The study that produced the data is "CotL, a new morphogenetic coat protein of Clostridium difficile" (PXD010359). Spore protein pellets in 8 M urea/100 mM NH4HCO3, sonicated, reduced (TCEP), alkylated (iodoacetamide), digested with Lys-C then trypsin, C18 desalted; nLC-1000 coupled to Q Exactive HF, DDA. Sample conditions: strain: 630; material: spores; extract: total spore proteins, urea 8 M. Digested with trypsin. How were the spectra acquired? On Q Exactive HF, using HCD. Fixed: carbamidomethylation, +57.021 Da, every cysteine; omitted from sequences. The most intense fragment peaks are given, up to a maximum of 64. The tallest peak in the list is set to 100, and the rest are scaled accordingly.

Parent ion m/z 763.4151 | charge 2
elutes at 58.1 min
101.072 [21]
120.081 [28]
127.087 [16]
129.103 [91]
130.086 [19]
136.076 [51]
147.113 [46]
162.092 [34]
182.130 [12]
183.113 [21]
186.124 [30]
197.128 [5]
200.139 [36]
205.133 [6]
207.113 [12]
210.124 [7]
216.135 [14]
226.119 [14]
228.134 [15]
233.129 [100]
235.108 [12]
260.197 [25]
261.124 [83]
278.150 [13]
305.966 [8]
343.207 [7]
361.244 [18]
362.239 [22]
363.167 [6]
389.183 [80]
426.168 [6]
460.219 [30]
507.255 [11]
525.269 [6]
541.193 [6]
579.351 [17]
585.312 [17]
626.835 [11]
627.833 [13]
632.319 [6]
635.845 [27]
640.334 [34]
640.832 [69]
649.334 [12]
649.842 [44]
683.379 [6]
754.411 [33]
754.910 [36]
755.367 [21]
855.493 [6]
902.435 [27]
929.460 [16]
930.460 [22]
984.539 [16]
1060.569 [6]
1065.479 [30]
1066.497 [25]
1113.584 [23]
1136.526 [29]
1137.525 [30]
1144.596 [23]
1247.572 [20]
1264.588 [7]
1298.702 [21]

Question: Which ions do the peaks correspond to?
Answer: 147.113 -> y1 | 260.197 -> y2 | 361.244 -> y3 | 579.351 -> y5 | 855.493 -> y7 | 984.539 -> y8 | 1113.584 -> y9 | 1298.702 -> y11 | 228.134 -> b2 | 129.103 -> y1-H2O | 130.086 -> y1-NH3 | 210.124 -> b2-H2O | 525.269 -> b5-NH3 | 930.460 -> b8-NH3 | 101.072 -> a1 | 200.139 -> a2 | 754.411 -> parent-H2O^2+ | 754.910 -> parent-NH3^2+ | 120.081 -> imm. F | 136.076 -> imm. Y

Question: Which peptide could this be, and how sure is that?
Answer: QVGKEEYIFATIK
Chance of being right: 99%